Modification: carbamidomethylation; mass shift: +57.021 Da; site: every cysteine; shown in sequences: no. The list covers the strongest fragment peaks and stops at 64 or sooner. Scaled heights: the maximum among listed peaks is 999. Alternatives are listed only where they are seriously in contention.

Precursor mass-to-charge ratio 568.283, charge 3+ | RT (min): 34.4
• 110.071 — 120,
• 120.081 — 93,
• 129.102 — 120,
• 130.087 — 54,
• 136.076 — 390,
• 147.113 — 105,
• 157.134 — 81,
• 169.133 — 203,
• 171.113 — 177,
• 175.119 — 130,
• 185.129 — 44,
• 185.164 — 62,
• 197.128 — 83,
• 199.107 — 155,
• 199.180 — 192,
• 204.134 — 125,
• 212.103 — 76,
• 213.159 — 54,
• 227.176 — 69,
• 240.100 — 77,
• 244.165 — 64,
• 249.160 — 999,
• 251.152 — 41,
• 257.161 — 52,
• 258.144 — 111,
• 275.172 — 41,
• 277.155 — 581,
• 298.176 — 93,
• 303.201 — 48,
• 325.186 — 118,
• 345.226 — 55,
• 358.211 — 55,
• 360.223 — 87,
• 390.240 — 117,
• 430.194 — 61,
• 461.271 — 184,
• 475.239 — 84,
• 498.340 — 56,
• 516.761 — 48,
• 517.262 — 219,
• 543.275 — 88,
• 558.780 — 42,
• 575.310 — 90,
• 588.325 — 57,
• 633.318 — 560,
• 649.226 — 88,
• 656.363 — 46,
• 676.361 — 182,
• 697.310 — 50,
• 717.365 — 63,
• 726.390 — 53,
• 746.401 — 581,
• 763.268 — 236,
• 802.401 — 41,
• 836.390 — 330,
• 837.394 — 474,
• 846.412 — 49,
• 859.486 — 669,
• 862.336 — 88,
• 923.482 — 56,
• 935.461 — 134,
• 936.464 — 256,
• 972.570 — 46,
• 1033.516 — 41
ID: AIIHQYMEEIYHR
Probability: 0.90
Theoretical neutral mass: 1701.8297 Da
Backbone bonds with an ion: 7 of 12
Protein match: Squalene synthase (FDFT1, Q32KR6)
Protein positions: 336-348
Protein's organism: Bos taurus
Measured neutral mass: 1701.827 Da
Labelled peaks:
• 110.071 — 120 [imm(H)],
• 120.081 — 93 [none],
• 129.102 — 120 [none],
• 130.087 — 54 [none],
• 136.076 — 390 [imm(Y)],
• 147.113 — 105 [none],
• 157.134 — 81 [a2],
• 169.133 — 203 [none],
• 171.113 — 177 [none],
• 175.119 — 130 [y1],
• 185.129 — 44 [b2],
• 185.164 — 62 [none],
• 197.128 — 83 [none],
• 199.107 — 155 [none],
• 199.180 — 192 [none],
• 204.134 — 125 [none],
• 212.103 — 76 [none],
• 213.159 — 54 [none],
• 227.176 — 69 [none],
• 240.100 — 77 [none],
• 244.165 — 64 [none],
• 249.160 — 999 [none],
• 251.152 — 41 [none],
• 257.161 — 52 [none],
• 258.144 — 111 [none],
• 275.172 — 41 [none],
• 277.155 — 581 [none],
• 298.176 — 93 [none],
• 303.201 — 48 [none],
• 325.186 — 118 [none],
• 345.226 — 55 [none],
• 358.211 — 55 [none],
• 360.223 — 87 [none],
• 390.240 — 117 [none],
• 430.194 — 61 [none],
• 461.271 — 184 [none],
• 475.239 — 84 [y3],
• 498.340 — 56 [none],
• 516.761 — 48 [none],
• 517.262 — 219 [none],
• 543.275 — 88 [none],
• 558.780 — 42 [none],
• 575.310 — 90 [none],
• 588.325 — 57 [y4],
• 633.318 — 560 [none],
• 649.226 — 88 [none],
• 656.363 — 46 [none],
• 676.361 — 182 [none],
• 697.310 — 50 [none],
• 717.365 — 63 [y5],
• 726.390 — 53 [b6],
• 746.401 — 581 [none],
• 763.268 — 236 [none],
• 802.401 — 41 [none],
• 836.390 — 330 [none],
• 837.394 — 474 [none],
• 846.412 — 49 [y6],
• 859.486 — 669 [none],
• 862.336 — 88 [none],
• 923.482 — 56 [none],
• 935.461 — 134 [none],
• 936.464 — 256 [none],
• 972.570 — 46 [none],
• 1033.516 — 41 [none]

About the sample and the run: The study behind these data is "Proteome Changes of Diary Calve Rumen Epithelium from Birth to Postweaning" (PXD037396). The sample is from Bos taurus. Experimental condition: strain: Holstein; material: rumen epithelium. Digestion enzyme: trypsin. Fragment spectra were generated by HCD and measured on Q Exactive HF.